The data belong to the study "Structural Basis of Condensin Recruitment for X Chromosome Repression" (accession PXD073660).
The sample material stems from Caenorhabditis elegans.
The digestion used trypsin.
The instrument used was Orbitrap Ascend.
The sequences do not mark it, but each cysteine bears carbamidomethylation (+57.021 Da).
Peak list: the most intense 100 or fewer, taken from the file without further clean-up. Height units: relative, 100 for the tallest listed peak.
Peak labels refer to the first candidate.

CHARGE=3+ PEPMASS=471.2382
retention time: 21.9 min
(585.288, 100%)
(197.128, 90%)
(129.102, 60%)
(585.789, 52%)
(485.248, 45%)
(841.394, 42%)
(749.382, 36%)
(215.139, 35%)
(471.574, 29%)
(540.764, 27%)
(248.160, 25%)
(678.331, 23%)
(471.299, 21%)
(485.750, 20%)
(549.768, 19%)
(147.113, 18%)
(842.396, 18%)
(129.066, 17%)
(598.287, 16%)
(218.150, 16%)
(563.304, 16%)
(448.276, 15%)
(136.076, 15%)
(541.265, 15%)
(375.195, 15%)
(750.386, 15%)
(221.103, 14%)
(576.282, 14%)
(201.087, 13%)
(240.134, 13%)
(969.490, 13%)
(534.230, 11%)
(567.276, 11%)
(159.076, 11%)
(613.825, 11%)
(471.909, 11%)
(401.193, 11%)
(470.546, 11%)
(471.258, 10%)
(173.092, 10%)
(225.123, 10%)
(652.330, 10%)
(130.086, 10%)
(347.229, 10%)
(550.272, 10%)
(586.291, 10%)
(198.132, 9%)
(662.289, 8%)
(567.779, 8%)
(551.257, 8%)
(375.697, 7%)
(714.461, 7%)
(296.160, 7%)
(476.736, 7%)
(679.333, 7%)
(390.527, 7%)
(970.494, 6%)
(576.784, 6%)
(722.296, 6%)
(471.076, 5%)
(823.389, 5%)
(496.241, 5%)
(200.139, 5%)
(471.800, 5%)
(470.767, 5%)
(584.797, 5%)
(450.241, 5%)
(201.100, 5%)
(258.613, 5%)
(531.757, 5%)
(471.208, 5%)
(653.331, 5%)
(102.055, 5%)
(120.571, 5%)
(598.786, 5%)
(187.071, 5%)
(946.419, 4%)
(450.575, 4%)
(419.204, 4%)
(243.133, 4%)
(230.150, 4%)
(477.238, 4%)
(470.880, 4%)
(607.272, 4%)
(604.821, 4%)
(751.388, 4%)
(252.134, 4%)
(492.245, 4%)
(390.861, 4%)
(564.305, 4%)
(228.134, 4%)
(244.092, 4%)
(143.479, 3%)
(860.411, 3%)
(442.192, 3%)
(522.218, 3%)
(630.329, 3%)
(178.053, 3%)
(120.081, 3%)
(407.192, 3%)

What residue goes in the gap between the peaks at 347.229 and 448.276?
Peak-to-peak difference 101.047; matches threonine (T), residue mass 101.048.

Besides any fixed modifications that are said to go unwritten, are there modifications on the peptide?
Yes, this peptide has deamidation on N7.

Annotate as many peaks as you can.
147.113 is y(1) +K | 248.160 is y(2) +T | 347.229 is y(3) +V | 448.276 is y(4) +T | 563.304 is y(5) +D | 678.331 is y(6) +N[+0.9840] | 841.394 is y(7) +Y | 969.490 is y(8) +K | 485.248 is y(8)^2 | 549.768 is y(9)^2 +E | 585.288 is y(10)^2 +A | 390.527 is y(10)^3 | 243.133 is b(2) +EI | 129.102 is y(1)-H2O | 130.086 is y(1)-NH3 | 230.150 is y(2)-H2O | 823.389 is y(7)-H2O | 476.736 is y(8)-NH3^2 | 540.764 is y(9)-H2O^2 | 576.282 is y(10)-H2O^2 | 225.123 is b(2)-H2O | 296.160 is b(3)-H2O | 946.419 is b(8)-H2O | 102.055 is a(1) | 215.139 is a(2) | 173.092 is int AE-CO | 201.087 is int AE | 407.192 is int KYN[+0.9840] | 492.245 is int AEKY | 522.218 is int KYN[+0.9840]D | 136.076 is immonium Y | 390.861 is y(10)^3 13C | 477.238 is y(8)-NH3^2 13C | 485.750 is y(8)^2 13C | 541.265 is y(9)-H2O^2 13C | 550.272 is y(9)^2 13C | 564.305 is y(5) 13C | 576.784 is y(10)-H2O^2 13C | 585.789 is y(10)^2 13C | 586.291 is y(10)^2 13C2 | 679.333 is y(6) 13C | 842.396 is y(7) 13C | 970.494 is y(8) 13C

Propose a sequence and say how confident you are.
EIAEKYN[+0.9840]DTVTK
Confidence: 99%
Other candidates: nothing close